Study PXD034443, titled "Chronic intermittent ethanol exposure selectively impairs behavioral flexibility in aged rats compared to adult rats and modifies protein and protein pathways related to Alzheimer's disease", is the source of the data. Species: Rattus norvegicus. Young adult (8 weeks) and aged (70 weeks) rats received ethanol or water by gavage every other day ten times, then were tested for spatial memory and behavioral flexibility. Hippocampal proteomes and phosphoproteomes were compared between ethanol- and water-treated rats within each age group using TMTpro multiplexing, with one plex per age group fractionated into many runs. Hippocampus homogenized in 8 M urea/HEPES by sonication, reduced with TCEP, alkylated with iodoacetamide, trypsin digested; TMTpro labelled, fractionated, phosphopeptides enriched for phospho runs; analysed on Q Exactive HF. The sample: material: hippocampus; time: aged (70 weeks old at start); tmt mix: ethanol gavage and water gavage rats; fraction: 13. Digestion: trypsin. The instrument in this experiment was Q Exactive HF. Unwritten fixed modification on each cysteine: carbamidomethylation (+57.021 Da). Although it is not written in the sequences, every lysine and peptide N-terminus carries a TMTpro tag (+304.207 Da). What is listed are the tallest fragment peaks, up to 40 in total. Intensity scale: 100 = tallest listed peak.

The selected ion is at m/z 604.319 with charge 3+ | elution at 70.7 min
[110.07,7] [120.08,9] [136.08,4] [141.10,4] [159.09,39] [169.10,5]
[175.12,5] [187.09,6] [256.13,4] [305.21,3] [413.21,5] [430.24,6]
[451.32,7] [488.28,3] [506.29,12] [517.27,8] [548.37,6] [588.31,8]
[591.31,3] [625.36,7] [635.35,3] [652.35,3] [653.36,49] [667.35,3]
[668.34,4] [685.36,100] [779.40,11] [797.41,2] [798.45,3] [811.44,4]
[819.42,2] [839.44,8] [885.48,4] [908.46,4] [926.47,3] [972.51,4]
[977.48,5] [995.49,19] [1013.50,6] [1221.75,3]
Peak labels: 175.12: y1; 430.24: y4; 517.27: y5; 588.31: y6; 685.36: y7; 798.45: y8; 885.48: y9; 972.51: y10; 506.29: b3; 653.36: b4; 839.44: b5; 926.47: b6; 1013.50: b7; 413.21: y4-NH3; 667.35: y7-H2O; 668.34: y7-NH3; 488.28: b3-H2O; 635.35: b4-H2O; 908.46: b6-H2O; 995.49: b7-H2O; 625.36: a4; 811.44: a5; 141.10: PA-CO internal; 169.10: PA internal; 256.13: PAS internal; 120.08: F immonium; 159.09: W immonium; 305.21: tag ion
Proposed peptides:
* GGSFWSSIPASPASR | 0.99
Modified residues: only the fixed ones; Explained intensity: 85%; Cleavages seen: 10 of 14; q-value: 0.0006; Protein's organism: Rattus norvegicus; Neutral mass: 1809.935 Da; Order not shown by the fragments: G1-S3, P12-S14